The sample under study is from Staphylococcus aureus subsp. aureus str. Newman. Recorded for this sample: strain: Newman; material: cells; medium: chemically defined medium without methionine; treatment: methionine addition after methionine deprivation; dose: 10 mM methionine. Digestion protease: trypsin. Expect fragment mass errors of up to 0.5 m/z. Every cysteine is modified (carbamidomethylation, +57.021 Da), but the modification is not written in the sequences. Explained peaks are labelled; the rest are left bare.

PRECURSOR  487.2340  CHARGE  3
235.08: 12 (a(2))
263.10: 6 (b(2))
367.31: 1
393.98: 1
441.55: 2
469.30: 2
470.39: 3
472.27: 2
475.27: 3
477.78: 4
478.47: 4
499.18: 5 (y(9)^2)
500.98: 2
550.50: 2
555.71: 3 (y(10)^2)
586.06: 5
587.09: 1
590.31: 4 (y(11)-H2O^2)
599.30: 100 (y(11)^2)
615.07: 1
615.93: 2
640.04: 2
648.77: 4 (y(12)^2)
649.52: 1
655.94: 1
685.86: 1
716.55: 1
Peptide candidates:
  YVSIDGGMSDHIR(+10.01) | 0.99
Mods: a heavy SILAC label on R13
Formula: C55[13C]6H96N14[15N]4O21S
Theoretical neutral mass: 1458.6801 Da
Share of listed intensity explained: 76%
Bond coverage: 4 of 12
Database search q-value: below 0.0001
Observed mass: 1458.680 Da